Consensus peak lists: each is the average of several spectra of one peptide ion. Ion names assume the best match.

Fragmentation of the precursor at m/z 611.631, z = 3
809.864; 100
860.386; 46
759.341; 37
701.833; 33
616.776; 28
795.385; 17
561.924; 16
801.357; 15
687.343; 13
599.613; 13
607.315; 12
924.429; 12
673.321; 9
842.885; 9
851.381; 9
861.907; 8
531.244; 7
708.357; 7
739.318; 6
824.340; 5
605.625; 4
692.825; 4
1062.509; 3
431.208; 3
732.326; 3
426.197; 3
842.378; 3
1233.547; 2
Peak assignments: y5 607.315 | y6 +T 708.357 | y7 +S 795.385 | y8 +E 924.429 | y9++ +H 531.244 | y11++ +GN 616.776 | y12++ +L 673.321 | y13++ +G 701.833 | y14++ +D 759.341 | y15++ +T 809.864 | y16++ +T 860.386 | b4 431.208 | y13-H2O++ 692.825 | y15-NH3++ 801.357 | y16-H2O++ 851.381 | precursor-H2O+++ 605.625
Candidate sequences: {"LTTDGLGNHESTGEFVR": "99%"}
PTMs: none | Explained intensity: 80%

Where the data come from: Species sampled: Zea mays. Fragmentation mode: CID.